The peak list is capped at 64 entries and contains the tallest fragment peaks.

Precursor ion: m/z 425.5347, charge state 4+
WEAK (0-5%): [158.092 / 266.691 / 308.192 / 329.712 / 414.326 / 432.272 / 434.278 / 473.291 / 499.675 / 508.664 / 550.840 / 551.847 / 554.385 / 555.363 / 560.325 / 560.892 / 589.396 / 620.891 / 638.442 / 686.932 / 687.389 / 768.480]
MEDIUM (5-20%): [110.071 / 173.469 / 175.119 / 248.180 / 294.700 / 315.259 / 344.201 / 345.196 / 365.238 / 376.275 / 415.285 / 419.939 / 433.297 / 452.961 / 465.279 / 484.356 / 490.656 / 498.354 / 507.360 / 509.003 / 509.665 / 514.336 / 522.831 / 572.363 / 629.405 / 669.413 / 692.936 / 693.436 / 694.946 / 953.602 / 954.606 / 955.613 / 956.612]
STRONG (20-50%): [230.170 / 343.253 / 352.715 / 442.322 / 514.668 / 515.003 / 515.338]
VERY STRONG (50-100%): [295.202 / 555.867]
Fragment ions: 175.119 is y1; 266.691 is y2 2+; 589.396 is y3; 295.202 is y3 2+; 352.715 is y4 2+; 629.405 is y7 2+; 419.939 is y7 3+; 452.961 is y8 3+; 343.253 is b1; 442.322 is b2; 638.442 is b4; 498.354 is b5 2+; 555.867 is b6 2+; 509.003 is b8 3+; 158.092 is y1-NH3; 344.201 is y4-NH3 2+; 522.831 is y5-NH3 2+; 620.891 is y7-NH3 2+; 315.259 is a1; 414.326 is a2; 415.285 is int GK(+229.16); 473.291 is int K(+229.16)N(+0.98); 554.385 is int PVK(+229.16); 572.363 is int VK(+229.16)N(+0.98); 669.413 is int PVK(+229.16)N(+0.98); 230.170 is cleaved tag
First choice: (+229.16)-LVPVK(+229.16)N(+0.98)GK(+229.16)R - 0.99
Modifications: a TMT 6/10/11-plex tag on the N-terminus, a TMT 6/10/11-plex tag on K5, deamidation on N6 and a TMT 6/10/11-plex tag on K8; Formula: C69[13C]12H142N17[15N]3O18; Error: -1.6 ppm; Share of listed intensity explained: 57%; Bonds covered: 7 of 8; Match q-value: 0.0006; Protein match: C-1-tetrahydrofolate synthase, cytoplasmic (CTHT_0045900, G0S9H4); Position in protein: 608-616; Measured neutral mass: 1698.110 Da; Order not fixed by the main ion series: P3-V4

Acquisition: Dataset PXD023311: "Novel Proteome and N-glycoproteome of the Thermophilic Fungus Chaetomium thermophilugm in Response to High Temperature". The sample was sourced from Thermochaetoides thermophila. Sample conditions: strain: CGMCC 3.17990; material: mycelium; medium: CCM medium; time: 3 days growth; temperature: 30, 50 and 55 °C mixed in one TMT set; fraction: 16. enzyme=trypsin. These are HCD spectra acquired on Q Exactive Plus.